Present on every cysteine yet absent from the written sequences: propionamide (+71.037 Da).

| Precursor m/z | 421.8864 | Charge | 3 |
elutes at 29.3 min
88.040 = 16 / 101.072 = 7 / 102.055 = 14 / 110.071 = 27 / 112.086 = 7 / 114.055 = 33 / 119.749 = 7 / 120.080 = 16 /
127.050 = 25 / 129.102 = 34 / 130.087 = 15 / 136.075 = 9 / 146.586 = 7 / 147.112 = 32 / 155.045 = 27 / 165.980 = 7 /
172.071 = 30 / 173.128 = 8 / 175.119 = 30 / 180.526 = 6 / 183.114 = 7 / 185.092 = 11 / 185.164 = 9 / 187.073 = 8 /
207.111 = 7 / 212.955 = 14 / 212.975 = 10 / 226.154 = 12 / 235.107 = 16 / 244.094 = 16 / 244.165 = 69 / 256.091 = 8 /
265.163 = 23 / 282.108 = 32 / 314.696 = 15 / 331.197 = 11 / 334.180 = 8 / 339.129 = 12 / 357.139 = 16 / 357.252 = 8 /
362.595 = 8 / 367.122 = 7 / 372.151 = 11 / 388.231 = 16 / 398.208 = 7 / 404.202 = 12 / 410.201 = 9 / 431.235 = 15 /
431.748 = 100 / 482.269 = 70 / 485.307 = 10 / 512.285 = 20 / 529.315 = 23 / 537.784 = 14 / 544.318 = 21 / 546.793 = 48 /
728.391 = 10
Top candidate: GNETSFVPTRR, near certain
Theoretical neutral mass: 1262.6367 Da | Precursor error: +0.5 ppm | Intensity explained: 46% | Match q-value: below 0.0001 | Protein: Myosin-11 (MYH11, A0A3Q1LWN6) | Position in protein: 1938-1948 | Taxon: Bos taurus | Neutral mass: 1262.637 Da
Peak annotations: 102.055 immonium E | 112.086 immonium R-NH3 | 120.080 immonium F | 155.045 b2-NH3 | 172.071 b2 | 175.119 y1 | 207.111 int. SF-CO | 235.107 int. SF | 244.094 int. NE | 265.163 y4^2 | 314.696 y5^2 | 388.231 y6^2 | 431.748 y7^2 | 482.269 y8^2 | 512.285 y4-NH3 | 529.315 y4 | 537.784 y9-H2O^2 | 546.793 y9^2

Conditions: Taxonomy: Bos taurus. Sample conditions: strain: German Holstein; material: kidney cortex and medulla; medium: total mixed ration, 15% crude protein. Proteolysis was carried out with trypsin. Acquired on Q Exactive HF.